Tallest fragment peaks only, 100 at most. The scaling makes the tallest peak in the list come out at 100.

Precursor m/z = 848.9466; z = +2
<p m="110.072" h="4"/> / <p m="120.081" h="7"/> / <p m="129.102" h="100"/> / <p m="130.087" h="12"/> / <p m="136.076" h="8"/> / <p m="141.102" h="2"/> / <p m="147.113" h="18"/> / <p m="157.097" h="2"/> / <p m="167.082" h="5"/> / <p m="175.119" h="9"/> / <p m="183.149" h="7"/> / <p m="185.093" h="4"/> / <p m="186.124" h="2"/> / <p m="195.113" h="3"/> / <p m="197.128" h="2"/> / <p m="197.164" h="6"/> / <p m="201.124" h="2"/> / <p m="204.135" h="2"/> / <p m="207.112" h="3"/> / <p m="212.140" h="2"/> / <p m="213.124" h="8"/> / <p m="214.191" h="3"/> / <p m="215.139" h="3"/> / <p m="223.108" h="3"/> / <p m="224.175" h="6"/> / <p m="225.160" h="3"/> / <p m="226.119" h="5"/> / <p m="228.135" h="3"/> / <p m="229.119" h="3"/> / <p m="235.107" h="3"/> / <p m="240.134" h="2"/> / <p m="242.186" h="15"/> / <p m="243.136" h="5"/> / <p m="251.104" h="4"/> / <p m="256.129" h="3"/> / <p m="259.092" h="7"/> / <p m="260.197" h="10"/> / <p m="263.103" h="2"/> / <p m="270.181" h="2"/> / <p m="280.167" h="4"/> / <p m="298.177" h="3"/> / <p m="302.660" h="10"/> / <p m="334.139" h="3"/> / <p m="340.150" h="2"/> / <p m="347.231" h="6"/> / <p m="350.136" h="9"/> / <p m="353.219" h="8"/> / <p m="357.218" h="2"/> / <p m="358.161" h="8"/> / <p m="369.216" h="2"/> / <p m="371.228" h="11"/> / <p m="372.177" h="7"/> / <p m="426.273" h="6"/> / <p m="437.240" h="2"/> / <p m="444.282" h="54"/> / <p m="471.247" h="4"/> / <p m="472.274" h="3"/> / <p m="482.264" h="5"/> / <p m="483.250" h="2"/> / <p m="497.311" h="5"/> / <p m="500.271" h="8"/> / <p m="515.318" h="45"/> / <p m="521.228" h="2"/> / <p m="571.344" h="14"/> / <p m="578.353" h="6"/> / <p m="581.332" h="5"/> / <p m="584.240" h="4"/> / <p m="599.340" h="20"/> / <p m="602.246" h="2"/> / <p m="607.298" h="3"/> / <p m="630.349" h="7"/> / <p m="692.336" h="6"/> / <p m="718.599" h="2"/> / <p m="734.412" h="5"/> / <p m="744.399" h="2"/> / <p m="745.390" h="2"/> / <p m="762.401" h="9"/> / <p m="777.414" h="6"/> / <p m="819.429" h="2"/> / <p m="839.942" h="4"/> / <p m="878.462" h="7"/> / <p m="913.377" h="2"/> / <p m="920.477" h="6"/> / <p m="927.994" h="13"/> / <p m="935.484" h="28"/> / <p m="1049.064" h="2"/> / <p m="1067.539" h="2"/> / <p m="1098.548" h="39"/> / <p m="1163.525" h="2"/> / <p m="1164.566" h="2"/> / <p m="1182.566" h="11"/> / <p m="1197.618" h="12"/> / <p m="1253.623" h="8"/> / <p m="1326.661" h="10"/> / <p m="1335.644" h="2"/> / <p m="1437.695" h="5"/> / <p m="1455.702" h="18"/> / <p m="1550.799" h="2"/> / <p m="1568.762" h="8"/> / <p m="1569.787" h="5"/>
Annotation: 147.113 y1 +K, 260.197 y2 +L, 347.231 y3 +S, 444.282 y4 +P, 515.318 y5 +A, 630.349 y6 +D, 777.414 y7 +F, 878.462 y8 +T, 935.484 y9 +G, 1098.548 y10 +Y, 1197.618 y11 +V, 1326.661 y12 +E, 1455.702 y13 +E, 242.186 b2 +KL, 371.228 b3 +E, 500.271 b4 +E, 599.340 b5 +V, 762.401 b6 +Y, 819.429 b7 +G, 920.477 b8 +T, 1067.539 b9 +F, 1182.566 b10 +D, 1253.623 b11 +A, 1437.695 b13 +PS, 129.102 y1-18, 130.087 y1-17, 426.273 y4-18, 497.311 y5-18, 224.175 b2-18, 225.160 b2-17, 353.219 b3-18, 482.264 b4-18, 483.250 b4-17, 581.332 b5-18, 744.399 b6-18, 1164.566 b10-18, 214.191 a2, 472.274 a4, 571.344 a5, 734.412 a6, 839.942 precursor-18^2+, 157.097 int PS-28, 167.082 int PS-18, 185.093 int PS, 201.124 int SL, 215.139 int LE-28, 229.119 int EV, 235.107 int FD-28, 243.136 int LE, 256.129 int APS, 259.092 int EE, 263.103 int FD, 280.167 int PSL-18, 298.177 int PSL, 334.139 int FDA, 340.150 int EEV-18, 358.161 int EEV, 369.216 int APSL, 372.177 int LEE, 471.247 int LEEV, 521.228 int EEVY, 120.081 imm F, 136.076 imm Y
Suggested sequence: KLEEVYGTFDAPSLK (firm)
Modified residues: none
Elemental formula: C78H121N17O25
Monoisotopic mass: 1695.8720 Da
Intensity explained: 81%
Backbone bonds with an ion: 13 of 14
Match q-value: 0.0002
From protein: Large ribosomal subunit protein uL4 C-terminal domain-containing protein (LOC100835137, I1H339)
Position in protein: 263-277
Protein's organism: Brachypodium distachyon
Measured neutral mass: 1695.879 Da
Order not fixed by the main ion series: K1-L2

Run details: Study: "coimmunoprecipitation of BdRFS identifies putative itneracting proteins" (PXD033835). organism=Brachypodium distachyon. Co-IP eluates run briefly on 12.5% SDS-PAGE, excised as single band, reduced, alkylated, in-gel trypsin digested; nanoLC on C18 PepMap 25 cm, 30 min gradient; Q Exactive HF-X top-15 DDA with HCD. Sample conditions: material: leaf; health: healthy; extract: co-immunoprecipitation eluate, in-gel trypsin digest. Enzyme: trypsin. The spectra were recorded with HCD fragmentation.